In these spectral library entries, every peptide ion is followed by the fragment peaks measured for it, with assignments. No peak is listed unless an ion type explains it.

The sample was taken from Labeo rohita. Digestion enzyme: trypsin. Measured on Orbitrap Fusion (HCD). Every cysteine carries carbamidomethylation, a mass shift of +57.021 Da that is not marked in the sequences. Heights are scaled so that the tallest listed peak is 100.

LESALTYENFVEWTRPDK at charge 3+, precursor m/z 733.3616
215.137 , 100 [a2]
243.132 , 68 [b2]
136.075 , 62 [Imm-Y]
978.967 , 54 [y16 2+ isotope]
120.080 , 35 [Imm-F]
1030.514 , 30 [y8]
843.396 , 29 [y13 2+ isotope]
802.419 , 28 [y6]
978.459 , 28 [y16 2+]
931.455 , 24 [y7]
129.101 , 24 [y1-H2O]
1291.630 , 23 [y10]
842.898 , 23 [y13 2+]
373.204 , 20 [a4]
1420.685 , 18 [y11]
147.111 , 18 [y1]
312.153 , 17 [b3-H2O]
899.437 , 16 [y14 2+]
792.873 , 16 [y12 2+ isotope]
102.054 , 15 [Imm-E]
359.187 , 15 [y3]
792.377 , 15 [y12 2+]
1177.585 , 14 [y9]
401.197 , 14 [b4]
515.287 , 13 [y4]
383.189 , 11 [b4-H2O]
330.161 , 10 [b3]
159.090 , 8 [Imm-W]
How sure: confident